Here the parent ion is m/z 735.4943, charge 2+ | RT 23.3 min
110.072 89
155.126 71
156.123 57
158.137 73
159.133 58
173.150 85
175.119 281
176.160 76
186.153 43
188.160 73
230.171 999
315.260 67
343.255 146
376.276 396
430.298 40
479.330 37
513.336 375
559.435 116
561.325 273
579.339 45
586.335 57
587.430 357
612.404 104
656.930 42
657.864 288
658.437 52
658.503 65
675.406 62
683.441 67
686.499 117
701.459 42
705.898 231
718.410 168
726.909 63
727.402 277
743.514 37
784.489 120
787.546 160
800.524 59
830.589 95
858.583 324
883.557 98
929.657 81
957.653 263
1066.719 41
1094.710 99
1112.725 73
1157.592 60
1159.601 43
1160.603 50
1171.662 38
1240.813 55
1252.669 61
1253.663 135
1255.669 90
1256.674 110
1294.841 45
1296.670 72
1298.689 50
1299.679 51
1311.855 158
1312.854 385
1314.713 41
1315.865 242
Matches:
  [+229.1629]-K[+229.1629]VTAVHK[+229.1629]	near certain, 99%
Modifications: a TMT 6/10/11-plex tag on the N-terminus, a TMT 6/10/11-plex tag on K1 and a TMT 6/10/11-plex tag on K7 | Formula: C59[13C]12H123N14[15N]3O15 | Precursor error: +2.9 ppm | Share of listed intensity explained: 47% | Backbone bonds with an ion: 6 of 6 | Precursor neutral mass: 1468.974 Da
Peaks accounted for: 230.171 (whole tag), 376.276 (y1), 513.336 (y2), 587.430 (b1), 858.583 (b4), 957.653 (b5), 787.546 (b3), 784.489 (y5), 686.499 (b2), 559.435 (a1), 612.404 (y3), 1094.710 (b6), 883.557 (y6), 830.589 (a4), 110.072 (imm H), 929.657 (a5), 683.441 (y4), 658.503 (a2), 1066.719 (a6), 479.330 (b5 2+)

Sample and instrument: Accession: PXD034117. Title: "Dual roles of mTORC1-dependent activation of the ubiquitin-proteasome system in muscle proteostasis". Organism(s): Mus musculus. Experimental condition: material: skeletal muscle. The digesting enzyme was trypsin. Instrument = Q Exactive HF.